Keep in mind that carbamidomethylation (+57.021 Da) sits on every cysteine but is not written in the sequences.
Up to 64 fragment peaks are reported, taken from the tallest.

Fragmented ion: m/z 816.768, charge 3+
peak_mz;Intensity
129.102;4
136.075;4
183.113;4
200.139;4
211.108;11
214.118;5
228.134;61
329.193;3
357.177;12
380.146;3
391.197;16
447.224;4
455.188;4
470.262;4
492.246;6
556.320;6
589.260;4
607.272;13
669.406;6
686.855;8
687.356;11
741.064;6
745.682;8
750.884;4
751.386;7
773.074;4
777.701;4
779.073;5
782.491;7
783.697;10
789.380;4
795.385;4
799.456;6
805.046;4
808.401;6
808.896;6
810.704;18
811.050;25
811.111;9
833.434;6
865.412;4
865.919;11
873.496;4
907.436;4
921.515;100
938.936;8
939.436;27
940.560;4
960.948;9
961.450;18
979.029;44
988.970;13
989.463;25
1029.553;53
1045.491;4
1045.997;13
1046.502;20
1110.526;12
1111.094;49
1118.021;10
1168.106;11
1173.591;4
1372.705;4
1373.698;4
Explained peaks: Imm-Y (136.075), a2 (200.139), b2-NH3 (211.108), b2 (228.134), y3 (329.193), internal YTD (380.146), b3 (391.197), b4 (492.246), y5 (556.320), b5-H2O (589.260), b5 (607.272), y6 (669.406), y20³⁺ (741.064), y21³⁺ (779.073), y7 (782.491), b14-H2O²⁺ (789.380), y15²⁺ (799.456), y17²⁺ (921.515), y9 (940.560), y18²⁺ (979.029), y19²⁺ (1029.553), y20²⁺ (1111.094), y21²⁺ (1168.106)
Call: INYTDPFSNQTVKSALIVQGPR
Reliability: 99%
Modified residues: none
Chemical formula: C109H174N30O34
Theoretical neutral mass: 2447.2809 Da

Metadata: Recorded for this sample: run type: standard. Dissociation method: HCD. The sample consists of synthetic peptides.